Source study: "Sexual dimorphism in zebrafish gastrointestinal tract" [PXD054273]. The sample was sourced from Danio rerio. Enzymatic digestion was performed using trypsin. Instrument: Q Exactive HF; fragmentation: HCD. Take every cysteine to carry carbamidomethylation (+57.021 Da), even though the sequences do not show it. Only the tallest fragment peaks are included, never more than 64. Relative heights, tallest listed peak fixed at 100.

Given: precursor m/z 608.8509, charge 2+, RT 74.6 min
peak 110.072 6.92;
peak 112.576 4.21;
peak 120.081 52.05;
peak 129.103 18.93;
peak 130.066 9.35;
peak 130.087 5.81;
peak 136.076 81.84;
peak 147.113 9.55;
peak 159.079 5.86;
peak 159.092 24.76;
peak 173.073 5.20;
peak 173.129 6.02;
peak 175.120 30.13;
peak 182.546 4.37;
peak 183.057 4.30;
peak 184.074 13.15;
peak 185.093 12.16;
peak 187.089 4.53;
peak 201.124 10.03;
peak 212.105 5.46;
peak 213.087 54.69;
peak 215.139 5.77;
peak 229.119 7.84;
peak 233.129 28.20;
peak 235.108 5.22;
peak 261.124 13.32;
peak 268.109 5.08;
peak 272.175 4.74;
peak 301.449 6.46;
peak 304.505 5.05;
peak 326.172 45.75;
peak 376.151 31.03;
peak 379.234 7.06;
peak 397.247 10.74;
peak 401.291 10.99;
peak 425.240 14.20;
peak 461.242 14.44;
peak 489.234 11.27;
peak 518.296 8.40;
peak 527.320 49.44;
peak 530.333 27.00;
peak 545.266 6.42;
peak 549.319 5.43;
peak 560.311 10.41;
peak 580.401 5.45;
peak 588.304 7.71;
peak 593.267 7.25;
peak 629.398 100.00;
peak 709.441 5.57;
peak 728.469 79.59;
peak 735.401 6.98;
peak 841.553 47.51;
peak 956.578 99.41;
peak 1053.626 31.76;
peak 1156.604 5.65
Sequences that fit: {"YPDLVVELLR": "99%"}
Mods: none
Formula: C57H93N13O16
Theoretical neutral mass: 1215.6863 Da
Mass error: +0.8 ppm
Bond coverage: 8 of 9
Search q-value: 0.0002
From protein: Dipeptidase (dpep1, F1QFU9)
Observed mass: 1215.687 Da
Residues whose order the peaks leave open: none
Fragment matches:
m/z 629.398: y5
m/z 956.578: y8
m/z 136.076: imm(Y)
m/z 728.469: y6
m/z 213.087: int. PD
m/z 527.320: y9^2
m/z 841.553: y7
m/z 326.172: int. PDL
m/z 1053.626: y9
m/z 376.151: b3
m/z 175.120: y1
m/z 233.129: a2
m/z 530.333: y4
m/z 461.242: a4
m/z 425.240: int. PDLV
m/z 261.124: b2
m/z 185.093: int. PD-28
m/z 489.234: b4
m/z 401.291: y3
m/z 560.311: a5
m/z 201.124: int. DL-28
m/z 229.119: int. DL
m/z 588.304: b5